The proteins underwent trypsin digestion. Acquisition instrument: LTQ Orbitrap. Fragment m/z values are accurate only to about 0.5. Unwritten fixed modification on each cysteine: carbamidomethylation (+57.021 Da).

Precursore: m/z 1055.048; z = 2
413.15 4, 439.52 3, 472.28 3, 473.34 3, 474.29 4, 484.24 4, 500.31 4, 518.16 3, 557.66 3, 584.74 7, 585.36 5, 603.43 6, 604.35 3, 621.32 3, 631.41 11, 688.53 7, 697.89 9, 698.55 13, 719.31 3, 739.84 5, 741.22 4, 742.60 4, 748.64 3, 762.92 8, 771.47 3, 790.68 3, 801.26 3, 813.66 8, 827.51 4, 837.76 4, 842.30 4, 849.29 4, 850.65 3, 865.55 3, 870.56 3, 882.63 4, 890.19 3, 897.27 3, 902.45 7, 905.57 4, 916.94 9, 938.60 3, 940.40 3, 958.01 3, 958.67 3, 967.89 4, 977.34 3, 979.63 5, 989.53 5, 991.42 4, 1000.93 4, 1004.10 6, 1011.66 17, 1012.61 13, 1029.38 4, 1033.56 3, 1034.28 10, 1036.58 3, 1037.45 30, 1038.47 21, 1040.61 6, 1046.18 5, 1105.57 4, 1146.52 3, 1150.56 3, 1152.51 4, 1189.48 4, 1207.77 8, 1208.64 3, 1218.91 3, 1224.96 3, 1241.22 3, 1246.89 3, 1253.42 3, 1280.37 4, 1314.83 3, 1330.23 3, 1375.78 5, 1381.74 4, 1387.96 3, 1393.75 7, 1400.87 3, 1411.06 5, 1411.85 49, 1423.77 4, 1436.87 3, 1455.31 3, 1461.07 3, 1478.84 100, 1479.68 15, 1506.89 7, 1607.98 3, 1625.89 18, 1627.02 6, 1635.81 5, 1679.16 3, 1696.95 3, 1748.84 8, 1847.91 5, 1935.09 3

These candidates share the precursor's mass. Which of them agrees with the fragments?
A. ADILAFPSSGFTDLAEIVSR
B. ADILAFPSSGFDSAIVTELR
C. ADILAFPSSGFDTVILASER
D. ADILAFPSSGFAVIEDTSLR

A, sequence ADILAFPSSGFTDLAEIVSR. Matches (b and y ions) = 22 for A, 18 for B, 17 for C and 16 for D.

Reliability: 0.98
Peak assignments:
1478.84 y14
1625.89 y15
1479.68 y14 isotope
631.41 b6
813.66 y15++
1207.77 y11 or b12
1748.84 b17
1506.89 b15
1627.02 y15 isotope
1847.91 b18
585.36 y5-H2O
1635.81 b16
484.24 b5
474.29 y4
1381.74 y13
1696.95 y16
1935.09 b19
1150.56 y10